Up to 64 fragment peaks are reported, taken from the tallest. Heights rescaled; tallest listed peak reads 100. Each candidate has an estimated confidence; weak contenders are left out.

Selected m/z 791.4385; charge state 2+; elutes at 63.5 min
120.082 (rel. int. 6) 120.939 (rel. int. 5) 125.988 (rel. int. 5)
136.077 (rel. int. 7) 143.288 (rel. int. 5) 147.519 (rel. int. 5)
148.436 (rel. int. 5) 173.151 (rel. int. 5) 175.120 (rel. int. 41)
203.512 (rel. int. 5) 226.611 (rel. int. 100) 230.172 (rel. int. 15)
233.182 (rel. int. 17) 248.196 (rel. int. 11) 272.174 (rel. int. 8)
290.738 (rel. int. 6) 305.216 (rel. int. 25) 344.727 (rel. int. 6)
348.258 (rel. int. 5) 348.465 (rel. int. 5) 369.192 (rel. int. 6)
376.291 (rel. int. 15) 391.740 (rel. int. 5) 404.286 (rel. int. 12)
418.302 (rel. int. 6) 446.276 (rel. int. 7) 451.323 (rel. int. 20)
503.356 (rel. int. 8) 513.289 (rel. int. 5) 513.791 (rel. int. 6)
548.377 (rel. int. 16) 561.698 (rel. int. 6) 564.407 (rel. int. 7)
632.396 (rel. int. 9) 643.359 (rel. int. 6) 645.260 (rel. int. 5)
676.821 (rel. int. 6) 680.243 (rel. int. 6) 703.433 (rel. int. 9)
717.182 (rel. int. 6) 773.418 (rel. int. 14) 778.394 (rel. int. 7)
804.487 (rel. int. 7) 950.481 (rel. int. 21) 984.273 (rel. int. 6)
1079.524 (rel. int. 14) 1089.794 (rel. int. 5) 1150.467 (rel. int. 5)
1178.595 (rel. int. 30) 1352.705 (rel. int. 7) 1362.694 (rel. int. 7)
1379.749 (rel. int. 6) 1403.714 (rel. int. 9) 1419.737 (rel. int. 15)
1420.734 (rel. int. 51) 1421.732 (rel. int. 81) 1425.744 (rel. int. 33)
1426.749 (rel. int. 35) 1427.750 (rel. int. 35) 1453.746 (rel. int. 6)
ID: [TMTpro]-VVEATNSMTAVR (prob. 0.99)
Modifications: a TMTpro tag on the N-terminus
Formula: C60[13C]7H117N17[15N]2O22S
Matched intensity: 24%
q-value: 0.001
Source protein: Transcriptional regulator ATRX (Atrx, Q61687)
Protein positions: 2318-2329
Species: Mus musculus
Observed mass: 1580.862 Da
Order not fixed by the main ion series: N6-M8, T9-V11
Labelled peaks:
175.120 y1
446.276 y4
778.394 y7
950.481 y9
1079.524 y10
1178.595 y11
404.286 b1
503.356 b2
632.396 b3
703.433 b4
804.487 b5
376.291 a1
305.216 cleaved tag

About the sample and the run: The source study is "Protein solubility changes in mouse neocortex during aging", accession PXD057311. The sample comes from Mus musculus. The study examines how protein solubility changes in mouse neocortex during aging, profiling the insoluble proteome (insolubilome) as a readout of proteostasis. Neocortex tissue fractions from mice of different ages were labelled with 18-plex TMT, pooled and fractionated, so every run contains all conditions. Neocortex tissue fractions run on short gels, in-gel trypsin digestion, TMT 18-plex labelling, pooling, basic pH reverse phase fractionation, nano C18 LC-MS/MS (90 min gradient) in data-dependent HCD mode on an Orbitrap. The sample: run type: fraction series; material: neocortex; fraction: basic pH fraction 64. Cleaved with trypsin. Fragmentation by HCD; spectra measured on Orbitrap Exploris 480.